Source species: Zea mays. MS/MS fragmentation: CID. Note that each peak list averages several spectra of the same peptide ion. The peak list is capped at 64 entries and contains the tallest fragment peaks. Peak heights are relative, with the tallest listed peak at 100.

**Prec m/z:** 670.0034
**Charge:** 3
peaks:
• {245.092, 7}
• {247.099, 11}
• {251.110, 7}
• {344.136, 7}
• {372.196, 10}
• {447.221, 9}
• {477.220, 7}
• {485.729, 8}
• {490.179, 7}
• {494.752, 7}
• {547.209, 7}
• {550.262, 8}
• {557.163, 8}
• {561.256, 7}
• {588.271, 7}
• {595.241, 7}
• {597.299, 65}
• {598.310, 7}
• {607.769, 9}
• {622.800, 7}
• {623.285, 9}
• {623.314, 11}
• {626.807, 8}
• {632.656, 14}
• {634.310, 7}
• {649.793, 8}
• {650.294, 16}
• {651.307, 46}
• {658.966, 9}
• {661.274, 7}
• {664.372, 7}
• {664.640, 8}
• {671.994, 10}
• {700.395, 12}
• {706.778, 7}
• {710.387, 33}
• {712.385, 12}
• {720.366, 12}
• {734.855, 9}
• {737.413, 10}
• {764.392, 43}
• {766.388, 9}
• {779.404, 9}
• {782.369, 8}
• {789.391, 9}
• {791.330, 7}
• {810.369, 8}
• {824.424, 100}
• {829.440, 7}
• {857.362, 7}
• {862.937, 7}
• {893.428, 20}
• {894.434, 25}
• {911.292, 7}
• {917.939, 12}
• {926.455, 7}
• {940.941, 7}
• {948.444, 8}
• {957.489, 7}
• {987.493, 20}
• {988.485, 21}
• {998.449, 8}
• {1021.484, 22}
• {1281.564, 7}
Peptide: KM(+15.99)FDLIEQYNLN(+0.98)GHIR (highly likely, 90%)
Modified residues: oxidation on M2 and deamidation on N12
Theoretical neutral mass: 2006.9884 Da
Intensity explained: 53%
Bond coverage: 7 of 15
Residues the ladder does not order: K1-L5, N12-R16
Marked peaks:
- 447.221: b7^2+
- 485.729: y8-NH3^2+
- 597.299: y5
- 598.310: y5 iso1
- 622.800: y10^2+
- 623.314: a5
- 649.793: b10^2+
- 651.307: b5
- 700.395: b6-CH4SO
- 710.387: y6
- 764.392: b6
- 824.424: y7
- 829.440: b7-CH4SO
- 893.428: b7
- 957.489: b8-CH4SO
- 987.493: y8
- 988.485: y8 iso1
- 1021.484: b8
- 1281.564: b10-NH3